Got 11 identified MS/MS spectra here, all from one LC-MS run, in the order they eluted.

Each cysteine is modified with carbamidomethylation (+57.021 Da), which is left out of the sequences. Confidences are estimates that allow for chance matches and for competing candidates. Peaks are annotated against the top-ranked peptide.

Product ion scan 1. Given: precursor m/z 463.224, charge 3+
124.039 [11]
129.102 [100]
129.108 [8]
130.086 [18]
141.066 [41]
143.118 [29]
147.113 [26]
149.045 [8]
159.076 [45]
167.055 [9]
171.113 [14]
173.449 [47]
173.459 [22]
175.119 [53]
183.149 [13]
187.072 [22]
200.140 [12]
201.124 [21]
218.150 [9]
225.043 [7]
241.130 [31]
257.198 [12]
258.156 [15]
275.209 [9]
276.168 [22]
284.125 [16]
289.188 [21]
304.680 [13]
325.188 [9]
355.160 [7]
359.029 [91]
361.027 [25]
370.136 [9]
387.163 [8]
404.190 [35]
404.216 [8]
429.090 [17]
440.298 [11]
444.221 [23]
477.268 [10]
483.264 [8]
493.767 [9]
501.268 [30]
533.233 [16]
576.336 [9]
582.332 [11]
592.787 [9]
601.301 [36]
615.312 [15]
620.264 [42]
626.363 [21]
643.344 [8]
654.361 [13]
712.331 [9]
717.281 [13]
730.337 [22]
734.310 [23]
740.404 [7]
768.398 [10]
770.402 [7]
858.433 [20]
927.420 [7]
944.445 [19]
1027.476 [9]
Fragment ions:
* 175.119 = y1 +R
* 404.190 = y3 +ND
* 533.233 = y4 +E
* 620.264 = y5 +S
* 734.310 = y6 +N
* 944.445 = y8 +PI
* 601.301 = y10^2+ +TR
* 187.072 = b2 +GE
* 444.221 = b4 +TR
* 654.361 = b6 +PI
* 768.398 = b7 +N
* 387.163 = y3-NH3
* 717.281 = y6-NH3
* 927.420 = y8-NH3
* 592.787 = y10-NH3^2+
* 159.076 = a2
* 626.363 = a6
* 740.404 = a7
* 325.188 = int PIN
What it could be:
- GETRPINSENDR	99%
Formula: C54H90N20O23
Intensity explained: 32%
Bond coverage: 7 of 11
Precursor neutral mass: 1386.650 Da

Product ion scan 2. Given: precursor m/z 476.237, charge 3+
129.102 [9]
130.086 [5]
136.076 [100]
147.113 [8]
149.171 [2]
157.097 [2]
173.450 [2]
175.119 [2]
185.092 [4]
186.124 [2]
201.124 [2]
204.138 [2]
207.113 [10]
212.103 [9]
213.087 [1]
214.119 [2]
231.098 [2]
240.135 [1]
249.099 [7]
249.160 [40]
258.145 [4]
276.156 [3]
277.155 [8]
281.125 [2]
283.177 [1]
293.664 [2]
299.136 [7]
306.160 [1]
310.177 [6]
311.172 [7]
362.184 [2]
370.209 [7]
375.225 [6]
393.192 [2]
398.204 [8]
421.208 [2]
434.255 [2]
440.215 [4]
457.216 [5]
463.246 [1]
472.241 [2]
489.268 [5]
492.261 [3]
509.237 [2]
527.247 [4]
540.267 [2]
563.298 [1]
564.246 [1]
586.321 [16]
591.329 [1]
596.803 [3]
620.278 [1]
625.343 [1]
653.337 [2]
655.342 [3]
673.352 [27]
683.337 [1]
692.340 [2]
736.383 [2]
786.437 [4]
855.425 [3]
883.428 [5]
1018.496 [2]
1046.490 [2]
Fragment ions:
* 147.113 = y1 +K
* 310.177 = y2 +Y
* 540.267 = y4 +TE
* 736.383 = y6 +PV
* 596.803 = y10^2+
* 398.204 = y10^3+
* 129.102 = y1-H2O
* 130.086 = y1-NH3
* 421.208 = y3-H2O
* 207.113 = a2
* 457.216 = int GQRD
* 136.076 = imm Y
What it could be:
- AYGQRDPVTEYK	90%
Formula: C63H95N17O21
Intensity explained: 41%
Bond coverage: 5 of 11
Taxon: Fusobacterium nucleatum
Precursor neutral mass: 1425.689 Da
Likely also present: YLSPNVEK, 2+, precursor 475.25. Ions: y2 276.156, b2 277.155, y3 375.225, y4 489.268, y5 586.321, y6 673.352, y7 786.437

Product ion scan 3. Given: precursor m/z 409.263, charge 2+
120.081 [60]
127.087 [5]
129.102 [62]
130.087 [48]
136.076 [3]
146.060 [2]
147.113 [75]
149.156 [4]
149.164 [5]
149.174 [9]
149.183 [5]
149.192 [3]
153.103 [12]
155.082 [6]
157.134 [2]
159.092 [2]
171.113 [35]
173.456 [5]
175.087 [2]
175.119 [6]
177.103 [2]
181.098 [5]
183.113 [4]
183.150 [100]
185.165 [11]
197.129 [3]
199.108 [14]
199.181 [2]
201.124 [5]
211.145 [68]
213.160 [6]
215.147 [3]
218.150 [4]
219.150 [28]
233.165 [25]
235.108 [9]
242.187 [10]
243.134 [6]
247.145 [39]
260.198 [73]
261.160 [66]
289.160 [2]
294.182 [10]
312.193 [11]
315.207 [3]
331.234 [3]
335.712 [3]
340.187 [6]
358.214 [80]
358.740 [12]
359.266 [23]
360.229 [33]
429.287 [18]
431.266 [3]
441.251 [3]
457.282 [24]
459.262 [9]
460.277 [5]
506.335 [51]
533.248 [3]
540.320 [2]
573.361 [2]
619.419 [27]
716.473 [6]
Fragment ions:
* 147.113 = y1 +K
* 260.198 = y2 +I
* 359.266 = y3 +V
* 506.335 = y4 +F
* 619.419 = y5 +I
* 716.473 = y6 +P
* 358.740 = y6^2+
* 199.108 = b2 +TP
* 312.193 = b3 +I
* 459.262 = b4 +F
* 129.102 = y1-H2O
* 130.087 = y1-NH3
* 242.187 = y2-H2O
* 181.098 = b2-H2O
* 294.182 = b3-H2O
* 441.251 = b4-H2O
* 540.320 = b5-H2O
* 171.113 = a2
* 431.266 = a4
* 358.214 = int PIF
* 360.229 = int IFV
* 457.282 = int PIFV
* 120.081 = imm F
What it could be:
- TPIFVIK	99%
Formula: C41H68N8O9
Intensity explained: 58%
Bond coverage: 6 of 6
Taxon: Fusobacterium nucleatum
Precursor neutral mass: 816.511 Da

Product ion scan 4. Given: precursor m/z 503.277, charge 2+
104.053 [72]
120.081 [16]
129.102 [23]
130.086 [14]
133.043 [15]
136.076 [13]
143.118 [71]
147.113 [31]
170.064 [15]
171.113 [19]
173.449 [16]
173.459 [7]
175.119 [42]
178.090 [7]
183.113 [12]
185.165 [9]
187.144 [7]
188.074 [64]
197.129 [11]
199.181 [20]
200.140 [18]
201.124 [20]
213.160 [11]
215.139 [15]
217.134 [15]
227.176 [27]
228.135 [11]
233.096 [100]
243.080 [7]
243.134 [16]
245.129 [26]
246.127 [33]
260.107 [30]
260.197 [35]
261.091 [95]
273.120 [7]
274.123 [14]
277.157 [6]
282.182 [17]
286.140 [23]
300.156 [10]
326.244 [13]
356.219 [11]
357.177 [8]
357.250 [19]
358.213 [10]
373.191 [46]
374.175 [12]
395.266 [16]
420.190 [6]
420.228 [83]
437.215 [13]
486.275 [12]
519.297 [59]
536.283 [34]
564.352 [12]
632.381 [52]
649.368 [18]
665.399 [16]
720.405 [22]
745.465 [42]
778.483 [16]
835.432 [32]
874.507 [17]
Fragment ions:
* 147.113 = y1 +K
* 260.197 = y2 +I
* 420.228 = y3 +C
* 519.297 = y4 +V
* 632.381 = y5 +L
* 745.465 = y6 +I
* 874.507 = y7 +E
* 261.091 = b2 +ME
* 374.175 = b3 +I
* 129.102 = y1-H2O
* 130.086 = y1-NH3
* 243.080 = b2-H2O
* 233.096 = a2
* 326.244 = int ILV
* 356.219 = int EIL
* 373.191 = int LVC
* 486.275 = int ILVC
* 104.053 = imm M
* 133.043 = imm C(cam)
What it could be:
- MEILVCIK	99%
Formula: C44H80N10O12S2
Intensity explained: 46%
Bond coverage: 7 of 7
Precursor neutral mass: 1004.539 Da

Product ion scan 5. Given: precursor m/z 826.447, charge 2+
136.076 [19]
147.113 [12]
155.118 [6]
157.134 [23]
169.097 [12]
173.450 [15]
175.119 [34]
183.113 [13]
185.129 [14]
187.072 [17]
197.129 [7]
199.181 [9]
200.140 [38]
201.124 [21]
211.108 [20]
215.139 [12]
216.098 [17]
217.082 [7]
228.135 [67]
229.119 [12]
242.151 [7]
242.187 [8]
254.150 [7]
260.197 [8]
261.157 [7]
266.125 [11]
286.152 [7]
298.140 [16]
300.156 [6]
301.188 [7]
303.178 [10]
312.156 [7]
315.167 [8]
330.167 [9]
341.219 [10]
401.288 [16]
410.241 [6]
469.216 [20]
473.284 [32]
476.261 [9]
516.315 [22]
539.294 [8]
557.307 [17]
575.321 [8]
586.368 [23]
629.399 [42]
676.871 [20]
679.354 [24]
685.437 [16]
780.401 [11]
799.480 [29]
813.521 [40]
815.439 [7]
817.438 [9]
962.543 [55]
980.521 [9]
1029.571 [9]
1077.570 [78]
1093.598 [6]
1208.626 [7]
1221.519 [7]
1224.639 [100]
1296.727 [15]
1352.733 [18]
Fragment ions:
* 175.119 = y1 +R
* 303.178 = y2 +Q
* 473.284 = y4 +GI
* 586.368 = y5 +I
* 685.437 = y6 +V
* 799.480 = y7 +N
* 962.543 = y8 +Y
* 1077.570 = y9 +D
* 539.294 = y9^2+
* 1224.639 = y10 +F
* 1352.733 = y11 +K
* 676.871 = y11^2+
* 187.072 = b2 +EG
* 300.156 = b3 +I
* 575.321 = b5 +KF
* 286.152 = y2-NH3
* 410.241 = b4-H2O
* 557.307 = b5-H2O
* 817.438 = precursor-H2O^2+
* 242.151 = int IQ
* 242.187 = int IK
* 136.076 = imm Y
What it could be:
- EGIKFDYNVIGIQR	99%
Formula: C75H118N20O22
Intensity explained: 45%
Bond coverage: 11 of 13
Taxon: Fusobacterium nucleatum
Precursor neutral mass: 1650.879 Da

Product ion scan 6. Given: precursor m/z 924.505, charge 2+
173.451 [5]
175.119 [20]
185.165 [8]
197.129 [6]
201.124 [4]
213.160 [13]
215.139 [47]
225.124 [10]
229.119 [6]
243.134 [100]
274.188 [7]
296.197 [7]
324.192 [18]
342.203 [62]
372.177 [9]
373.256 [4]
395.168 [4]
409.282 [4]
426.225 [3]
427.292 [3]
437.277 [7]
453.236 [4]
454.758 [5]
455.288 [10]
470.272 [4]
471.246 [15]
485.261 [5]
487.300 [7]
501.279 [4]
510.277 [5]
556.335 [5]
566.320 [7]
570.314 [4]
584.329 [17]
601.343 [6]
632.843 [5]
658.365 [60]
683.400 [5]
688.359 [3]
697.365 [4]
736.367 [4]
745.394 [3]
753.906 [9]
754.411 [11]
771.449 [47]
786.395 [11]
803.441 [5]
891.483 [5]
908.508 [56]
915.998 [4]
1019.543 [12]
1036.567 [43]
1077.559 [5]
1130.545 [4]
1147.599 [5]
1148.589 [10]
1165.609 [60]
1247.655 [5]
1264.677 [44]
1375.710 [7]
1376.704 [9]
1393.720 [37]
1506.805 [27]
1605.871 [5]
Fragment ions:
* 175.119 = y1 +R
* 274.188 = y2 +V
* 373.256 = y3 +V
* 487.300 = y4 +N
* 601.343 = y5 +N
* 658.365 = y6 +G
* 771.449 = y7 +L
* 908.508 = y8 +H
* 454.758 = y8^2+
* 1036.567 = y9 +Q
* 1165.609 = y10 +E
* 1264.677 = y11 +V
* 632.843 = y11^2+
* 1393.720 = y12 +E
* 697.365 = y12^2+
* 1506.805 = y13 +L
* 753.906 = y13^2+
* 1605.871 = y14 +V
* 803.441 = y14^2+
* 243.134 = b2 +EL
* 342.203 = b3 +V
* 455.288 = b4 +L
* 584.329 = b5 +E
* 683.400 = b6 +V
* 1077.559 = b9 +EQH
* 1247.655 = b11 +LG
* 470.272 = y4-NH3
* 891.483 = y8-NH3
* 1019.543 = y9-NH3
* 510.277 = y9-NH3^2+
* 1147.599 = y10-H2O
* 1148.589 = y10-NH3
* 1375.710 = y12-H2O
* 1376.704 = y12-NH3
* 688.359 = y12-H2O^2+
* 745.394 = y13-NH3^2+
* 225.124 = b2-H2O
* 324.192 = b3-H2O
* 437.277 = b4-H2O
* 566.320 = b5-H2O
* 215.139 = a2
* 427.292 = a4
* 556.335 = a5
* 915.998 = precursor-NH3^2+
* 185.165 = int LV-CO
* 201.124 = int EV-CO
* 213.160 = int LV
* 229.119 = int EV
* 395.168 = int EQH
* 471.246 = int LEVE
* 754.411 = y13^2+ iso1
What it could be:
- ELVLEVEQHLGNNVVR	99%
Formula: C80H134N24O26
Intensity explained: 93%
Bond coverage: 14 of 15
Taxon: Fusobacterium nucleatum
Precursor neutral mass: 1846.995 Da

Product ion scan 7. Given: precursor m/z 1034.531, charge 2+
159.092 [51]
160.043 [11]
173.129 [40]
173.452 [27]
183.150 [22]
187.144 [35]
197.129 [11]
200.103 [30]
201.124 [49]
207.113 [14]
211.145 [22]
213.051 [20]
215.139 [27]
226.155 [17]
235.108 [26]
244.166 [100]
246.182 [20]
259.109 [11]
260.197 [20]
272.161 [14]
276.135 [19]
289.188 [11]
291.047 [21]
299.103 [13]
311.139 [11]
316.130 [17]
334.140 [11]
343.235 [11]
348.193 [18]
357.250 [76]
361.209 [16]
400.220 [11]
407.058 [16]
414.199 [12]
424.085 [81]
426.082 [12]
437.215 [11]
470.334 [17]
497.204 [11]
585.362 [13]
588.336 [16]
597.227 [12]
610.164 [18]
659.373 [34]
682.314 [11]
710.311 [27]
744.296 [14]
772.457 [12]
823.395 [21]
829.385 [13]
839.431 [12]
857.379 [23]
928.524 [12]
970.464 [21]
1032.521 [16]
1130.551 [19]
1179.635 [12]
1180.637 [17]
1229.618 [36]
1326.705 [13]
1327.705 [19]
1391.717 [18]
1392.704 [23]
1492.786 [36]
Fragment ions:
* 244.166 = y2 +PK
* 343.235 = y3 +V
* 839.431 = y7
* 1130.551 = b10
* 1229.618 = b11 +V
* 226.155 = y2-H2O
What it could be:
- KMGNEIQESLVYFGEVPK	90%
Formula: C93H146N22O29S
Intensity explained: 14%
Bond coverage: 4 of 17
Taxon: Fusobacterium nucleatum
Precursor neutral mass: 2067.047 Da
Likely also present: SLAQFQNTQFQIANLDVK, 2+, precursor 1033.04. Ions: b2 201.124, y2 246.182, b3 272.161, y3 361.209, b4 400.220, y5 588.336, y6 659.373, y7 772.457

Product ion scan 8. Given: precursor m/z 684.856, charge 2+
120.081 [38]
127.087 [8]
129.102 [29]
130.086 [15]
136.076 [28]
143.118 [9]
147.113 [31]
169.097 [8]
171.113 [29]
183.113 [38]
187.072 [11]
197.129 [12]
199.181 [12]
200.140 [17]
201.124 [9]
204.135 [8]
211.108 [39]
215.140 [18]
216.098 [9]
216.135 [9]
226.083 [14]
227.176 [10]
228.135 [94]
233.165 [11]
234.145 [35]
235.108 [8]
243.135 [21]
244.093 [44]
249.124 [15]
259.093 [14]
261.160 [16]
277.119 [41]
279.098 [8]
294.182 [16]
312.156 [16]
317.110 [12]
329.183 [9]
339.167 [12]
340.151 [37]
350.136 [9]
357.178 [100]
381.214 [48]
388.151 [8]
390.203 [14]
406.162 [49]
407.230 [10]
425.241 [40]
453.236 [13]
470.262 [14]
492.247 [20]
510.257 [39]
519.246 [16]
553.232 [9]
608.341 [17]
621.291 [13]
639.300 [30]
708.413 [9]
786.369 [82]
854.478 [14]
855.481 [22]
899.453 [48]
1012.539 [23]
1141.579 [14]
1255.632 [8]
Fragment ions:
* 147.113 = y1 +K
* 234.145 = y2 +S
* 381.214 = y3 +F
* 510.257 = y4 +E
* 639.300 = y5 +E
* 786.369 = y6 +F
* 899.453 = y7 +I
* 1012.539 = y8 +L
* 1141.579 = y9 +E
* 1255.632 = y10 +N
* 228.135 = b2 +LN
* 357.178 = b3 +E
* 470.262 = b4 +L
* 129.102 = y1-H2O
* 130.086 = y1-NH3
* 216.135 = y2-H2O
* 492.247 = y4-H2O
* 621.291 = y5-H2O
* 211.108 = b2-NH3
* 339.167 = b3-H2O
* 340.151 = b3-NH3
* 453.236 = b4-NH3
* 200.140 = a2
* 329.183 = a3
* 199.181 = int LI-CO
* 215.140 = int EL-CO
* 216.098 = int NE-CO
* 226.083 = int NE-H2O
* 227.176 = int LI
* 233.165 = int IF-CO
* 235.108 = int FS
* 243.135 = int EL
* 244.093 = int NE
* 249.124 = int FE-CO
* 259.093 = int EE
* 261.160 = int IF
* 277.119 = int FE
* 388.151 = int FEE-H2O
* 390.203 = int IFE
* 406.162 = int FEE
* 519.246 = int IFEE
* 553.232 = int FEEF
* 120.081 = imm F
What it could be:
- LNELIFEEFSK	99%
Formula: C64H97N13O20
Intensity explained: 77%
Bond coverage: 10 of 10
Taxon: Fusobacterium nucleatum
Precursor neutral mass: 1367.697 Da

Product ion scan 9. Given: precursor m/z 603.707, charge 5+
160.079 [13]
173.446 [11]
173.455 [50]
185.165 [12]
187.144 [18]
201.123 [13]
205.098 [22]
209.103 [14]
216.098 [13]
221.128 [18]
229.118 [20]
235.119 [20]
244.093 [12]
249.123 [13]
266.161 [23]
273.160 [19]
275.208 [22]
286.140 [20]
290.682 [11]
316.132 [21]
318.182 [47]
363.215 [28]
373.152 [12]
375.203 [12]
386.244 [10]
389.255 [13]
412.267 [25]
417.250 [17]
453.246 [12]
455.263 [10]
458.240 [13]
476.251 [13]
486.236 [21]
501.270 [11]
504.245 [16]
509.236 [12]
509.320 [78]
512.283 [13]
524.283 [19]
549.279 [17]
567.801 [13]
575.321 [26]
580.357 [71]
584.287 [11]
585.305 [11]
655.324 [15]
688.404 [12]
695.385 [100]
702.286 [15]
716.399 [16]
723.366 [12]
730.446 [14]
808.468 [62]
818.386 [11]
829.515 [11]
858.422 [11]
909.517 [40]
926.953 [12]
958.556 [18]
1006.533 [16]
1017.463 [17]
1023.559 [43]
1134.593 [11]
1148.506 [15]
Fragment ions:
* 275.208 = y2 +KK
* 412.267 = y3 +H
* 509.320 = y4 +P
* 580.357 = y5 +A
* 290.682 = y5^2+
* 695.385 = y6 +D
* 808.468 = y7 +L
* 909.517 = y8 +T
* 455.263 = y8^2+
* 1023.559 = y9 +N
* 512.283 = y9^2+
* 858.422 = y15^2+
* 926.953 = y16^2+ +H
* 723.366 = y19^3+ +TTI
* 205.098 = b2 +FG
* 318.182 = b3 +I
* 417.250 = b4 +V
* 716.399 = b7 +EGL
* 1006.533 = y9-NH3
* 1134.593 = y10-NH3
* 567.801 = y10-NH3^2+
* 585.305 = b6-H2O
* 389.255 = a4
* 688.404 = a7
* 201.123 = int VE-CO
* 209.103 = int HA
* 216.098 = int TN
* 229.118 = int VE
* 235.119 = int PH
* 244.093 = int DQ
* 266.161 = int HK
* 286.140 = int VEG
* 363.215 = int PHK
* 453.246 = int TTIH
What it could be:
- FGIVEGLMTTIHAYTNDQNTLDAPHKK	99%
Formula: C133H208N36O42S
Intensity explained: 64%
Bond coverage: 15 of 26
Taxon: Fusobacterium nucleatum
Precursor neutral mass: 3013.499 Da

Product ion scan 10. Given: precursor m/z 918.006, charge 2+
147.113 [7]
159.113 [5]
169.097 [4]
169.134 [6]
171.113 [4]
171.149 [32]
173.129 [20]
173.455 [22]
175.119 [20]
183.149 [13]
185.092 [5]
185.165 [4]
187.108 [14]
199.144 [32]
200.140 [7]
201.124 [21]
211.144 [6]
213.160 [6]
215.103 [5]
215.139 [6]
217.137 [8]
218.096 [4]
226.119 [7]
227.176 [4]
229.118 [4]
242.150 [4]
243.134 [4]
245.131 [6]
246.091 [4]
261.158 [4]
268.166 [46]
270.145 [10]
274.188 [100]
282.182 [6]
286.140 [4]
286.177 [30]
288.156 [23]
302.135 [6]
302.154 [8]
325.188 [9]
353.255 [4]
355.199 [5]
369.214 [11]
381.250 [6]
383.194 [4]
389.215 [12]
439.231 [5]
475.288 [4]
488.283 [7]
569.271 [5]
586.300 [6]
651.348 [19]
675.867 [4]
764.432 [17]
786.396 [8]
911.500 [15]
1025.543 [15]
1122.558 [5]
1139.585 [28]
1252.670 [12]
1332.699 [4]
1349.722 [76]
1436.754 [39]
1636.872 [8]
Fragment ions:
* 175.119 = y1 +R
* 274.188 = y2 +V
* 389.215 = y3 +D
* 488.283 = y4 +V
* 651.348 = y5 +Y
* 764.432 = y6 +L
* 911.500 = y7 +F
* 1025.543 = y8 +N
* 1139.585 = y9 +N
* 1252.670 = y10 +L
* 1349.722 = y11 +P
* 1436.754 = y12 +S
* 1636.872 = y14 +SI
* 199.144 = b2 +VV
* 286.177 = b3 +S
* 1122.558 = y9-NH3
* 1332.699 = y11-NH3
* 268.166 = b3-H2O
* 381.250 = b4-H2O
* 171.149 = a2
* 159.113 = int VS-CO
* 169.097 = int VS-H2O
* 173.129 = int SI-CO
* 183.149 = int PL-CO
* 185.092 = int SP
* 187.108 = int VS
* 201.124 = int SI
* 211.144 = int PL
* 215.103 = int VD
* 261.158 = int FL
* 270.145 = int SIS-H2O
* 288.156 = int SIS
* 325.188 = int PLN
* 439.231 = int PLNN
* 586.300 = int PLNNF
What it could be:
- VVSISPLNNFLYVDVR	99%
Formula: C85H135N21O24
Intensity explained: 79%
Bond coverage: 14 of 15
Taxon: Fusobacterium nucleatum
Precursor neutral mass: 1833.997 Da

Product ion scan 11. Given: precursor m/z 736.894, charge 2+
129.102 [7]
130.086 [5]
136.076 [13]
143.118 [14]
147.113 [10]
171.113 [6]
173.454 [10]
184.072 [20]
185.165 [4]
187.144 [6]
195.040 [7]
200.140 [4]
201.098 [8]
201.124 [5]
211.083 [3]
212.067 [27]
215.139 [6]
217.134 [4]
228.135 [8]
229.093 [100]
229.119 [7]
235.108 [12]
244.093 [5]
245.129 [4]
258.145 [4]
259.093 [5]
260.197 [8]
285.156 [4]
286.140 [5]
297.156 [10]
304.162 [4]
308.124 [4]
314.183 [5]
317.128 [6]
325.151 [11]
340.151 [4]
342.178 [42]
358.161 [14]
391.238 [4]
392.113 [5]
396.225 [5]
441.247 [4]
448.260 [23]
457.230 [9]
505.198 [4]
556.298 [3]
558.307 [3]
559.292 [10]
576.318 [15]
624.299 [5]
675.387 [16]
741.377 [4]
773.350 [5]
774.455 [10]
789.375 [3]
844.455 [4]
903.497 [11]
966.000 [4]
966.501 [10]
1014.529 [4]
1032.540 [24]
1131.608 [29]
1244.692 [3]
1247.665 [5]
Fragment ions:
* 147.113 = y1 +K
* 260.197 = y2 +I
* 391.238 = y3 +M
* 448.260 = y4 +G
* 576.318 = y5 +Q
* 675.387 = y6 +V
* 774.455 = y7 +V
* 903.497 = y8 +E
* 1032.540 = y9 +E
* 1131.608 = y10 +V
* 1244.692 = y11 +I
* 229.093 = b2 +NN
* 342.178 = b3 +I
* 441.247 = b4 +V
* 129.102 = y1-H2O
* 130.086 = y1-NH3
* 559.292 = y5-NH3
* 1014.529 = y9-H2O
* 211.083 = b2-H2O
* 212.067 = b2-NH3
* 325.151 = b3-NH3
* 201.098 = a2
* 314.183 = a3
* 200.140 = int NI-CO
* 201.124 = int VE-CO
* 228.135 = int NI
* 229.119 = int VE
* 259.093 = int EE
* 285.156 = int VQG
* 317.128 = int QGM
* 340.151 = int VEE-H2O
* 358.161 = int VEE
* 457.230 = int VEEV
What it could be:
- NNIVEEVVQGMIK	99%
Formula: C63H109N17O21S
Intensity explained: 69%
Bond coverage: 11 of 12
Taxon: Fusobacterium nucleatum
Precursor neutral mass: 1471.773 Da

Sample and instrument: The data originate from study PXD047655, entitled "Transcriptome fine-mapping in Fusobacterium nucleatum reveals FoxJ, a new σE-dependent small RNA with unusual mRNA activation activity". The sample was obtained from Fusobacterium nucleatum subsp. nucleatum ATCC 23726. Conditions of this sample: strain: ATCC 23726; material: cells; genome: NZ_CP028109.1. Proteins were cut into peptides with trypsin. MS instrument: Orbitrap Fusion | fragmentation: HCD.